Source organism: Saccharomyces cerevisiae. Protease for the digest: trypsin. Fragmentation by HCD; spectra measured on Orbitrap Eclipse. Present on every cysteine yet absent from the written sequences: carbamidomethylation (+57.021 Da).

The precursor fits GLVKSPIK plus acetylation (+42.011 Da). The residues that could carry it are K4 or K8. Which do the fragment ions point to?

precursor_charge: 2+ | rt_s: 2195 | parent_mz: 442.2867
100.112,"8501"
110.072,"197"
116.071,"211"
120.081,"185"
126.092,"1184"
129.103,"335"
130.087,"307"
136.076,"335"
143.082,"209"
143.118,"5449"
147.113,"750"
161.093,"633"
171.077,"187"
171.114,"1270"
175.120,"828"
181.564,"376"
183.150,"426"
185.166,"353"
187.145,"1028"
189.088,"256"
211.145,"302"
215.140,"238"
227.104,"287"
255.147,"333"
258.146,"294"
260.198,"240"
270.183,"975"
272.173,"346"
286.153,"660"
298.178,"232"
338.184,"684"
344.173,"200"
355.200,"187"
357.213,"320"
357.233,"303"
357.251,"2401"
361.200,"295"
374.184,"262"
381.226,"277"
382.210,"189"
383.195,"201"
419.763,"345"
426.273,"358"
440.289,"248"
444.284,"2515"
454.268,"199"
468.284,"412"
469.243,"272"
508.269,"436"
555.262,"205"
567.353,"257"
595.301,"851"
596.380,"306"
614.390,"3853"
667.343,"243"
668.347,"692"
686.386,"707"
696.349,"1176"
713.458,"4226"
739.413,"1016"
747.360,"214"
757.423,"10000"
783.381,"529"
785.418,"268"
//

A modification at K4 accounts for y1 at 147.113, y3 at 357.251 and y4 at 444.284, whereas one at K8 does not. site: K4 | peptide: GLVK[Acetyl]SPIK.

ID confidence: 0.99
Ions assigned: K(ac)-NH3 immonium = 126.09; y1-H2O = 129.10; y1-NH3 = 130.09; a2 = 143.12; y1 = 147.11; b2 = 171.11; y2 = 260.20; b3 = 270.18; int SPI = 298.18; int K[Acetyl]SP = 355.20; int VK[Acetyl]S = 357.21; y6^2 = 357.23; y3 = 357.25; y4-H2O = 426.27; b4 = 440.29; y4 = 444.28; int VK[Acetyl]SP = 454.27; int K[Acetyl]SPI = 468.28; y5-H2O = 596.38; y5 = 614.39; y6 = 713.46
Likely also present: TSTSFWR [z=2] - y1 = 175.12; b2 = 189.09; y2 = 361.20; y3 = 508.27; y4 = 595.30; y5 = 696.35; y6 = 783.38